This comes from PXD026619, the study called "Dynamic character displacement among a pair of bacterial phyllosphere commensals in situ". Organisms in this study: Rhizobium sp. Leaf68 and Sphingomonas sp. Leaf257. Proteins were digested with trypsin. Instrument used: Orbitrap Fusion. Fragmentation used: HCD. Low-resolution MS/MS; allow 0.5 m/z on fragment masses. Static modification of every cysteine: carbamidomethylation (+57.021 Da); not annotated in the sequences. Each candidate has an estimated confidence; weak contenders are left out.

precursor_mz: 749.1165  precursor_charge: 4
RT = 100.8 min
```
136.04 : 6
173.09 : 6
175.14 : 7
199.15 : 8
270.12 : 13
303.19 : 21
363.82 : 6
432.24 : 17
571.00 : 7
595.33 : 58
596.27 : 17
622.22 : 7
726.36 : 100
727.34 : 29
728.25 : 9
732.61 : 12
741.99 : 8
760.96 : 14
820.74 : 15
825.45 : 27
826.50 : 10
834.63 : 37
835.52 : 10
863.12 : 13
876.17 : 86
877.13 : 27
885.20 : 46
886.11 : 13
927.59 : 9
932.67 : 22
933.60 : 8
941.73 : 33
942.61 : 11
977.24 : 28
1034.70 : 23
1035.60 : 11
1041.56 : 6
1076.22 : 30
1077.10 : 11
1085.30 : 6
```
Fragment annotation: 175.14 y1 | 303.19 y2 | 432.24 y3 | 595.33 y4 | 726.36 y5 | 363.82 y5++ | 927.59 y16++ | 571.00 b10++ | 732.61 b13++ | 760.96 b14++ | 834.63 b15++ | 885.20 b16++ | 941.73 b17++ | 977.24 b18++ | 1034.70 b19++ | 876.17 b16-H2O++ | 932.67 b17-H2O++ | 825.45 y6 or b7 | 1076.22 b20-H2O++ or y19-H2O++ | 136.04 Imm-Y | 596.27 y4 M+1 | 727.34 y5 M+1
Peptide: RPWASLNMLAAHDGFTLADTVMYEQR (confident)
PTMs: none
Molecular formula: C132H201N37O39S2
Precursor error: +1.5 ppm
Explained intensity: 77%
Bond coverage: 13 of 25
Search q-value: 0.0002
Stretches of unproven order: R1-A10, A11-D13, T20-V21